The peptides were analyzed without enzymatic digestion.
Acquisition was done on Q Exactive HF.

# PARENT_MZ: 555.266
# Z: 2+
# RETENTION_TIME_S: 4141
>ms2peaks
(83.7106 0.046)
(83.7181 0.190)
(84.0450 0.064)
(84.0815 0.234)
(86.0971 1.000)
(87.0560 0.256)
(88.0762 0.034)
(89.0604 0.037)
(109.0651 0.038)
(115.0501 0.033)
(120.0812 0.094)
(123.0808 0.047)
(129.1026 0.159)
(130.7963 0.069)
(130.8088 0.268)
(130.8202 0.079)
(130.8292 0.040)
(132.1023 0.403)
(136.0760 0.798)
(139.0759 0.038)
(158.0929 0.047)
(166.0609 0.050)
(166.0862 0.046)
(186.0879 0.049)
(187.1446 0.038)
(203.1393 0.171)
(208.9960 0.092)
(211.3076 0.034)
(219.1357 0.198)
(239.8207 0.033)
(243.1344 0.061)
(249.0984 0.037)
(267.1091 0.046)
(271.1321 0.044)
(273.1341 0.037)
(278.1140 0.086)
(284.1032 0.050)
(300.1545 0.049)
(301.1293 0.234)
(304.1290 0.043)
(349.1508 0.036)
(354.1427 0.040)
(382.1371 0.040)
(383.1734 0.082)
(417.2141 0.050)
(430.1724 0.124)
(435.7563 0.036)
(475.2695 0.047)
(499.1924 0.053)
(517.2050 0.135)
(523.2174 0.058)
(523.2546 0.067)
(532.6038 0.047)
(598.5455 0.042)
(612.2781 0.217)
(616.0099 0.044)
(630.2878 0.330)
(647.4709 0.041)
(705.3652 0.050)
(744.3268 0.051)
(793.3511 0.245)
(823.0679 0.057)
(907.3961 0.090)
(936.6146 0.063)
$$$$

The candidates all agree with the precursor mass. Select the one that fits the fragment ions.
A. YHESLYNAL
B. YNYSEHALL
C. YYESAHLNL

Best fit: A
How many b and y ions does each candidate match? 8 for A, 2 for B and 1 for C.

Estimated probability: 99%
Peaks accounted for:
ion	m/z
immonium E-H2O	84.0450
immonium L/I	86.0971
immonium N	87.0560
y1	132.1023
immonium Y	136.0760
int NA-CO	158.0929
int NA	186.0879
y2	203.1393
int HE-H2O	249.0984
int HE	267.1091
a2	273.1341
int YN	278.1140
y3-NH3	300.1545
b2	301.1293
int YNA	349.1508
int HES	354.1427
b3	430.1724
b4-H2O	499.1924
b4	517.2050
b5-H2O	612.2781
b5	630.2878
b6	793.3511
b7	907.3961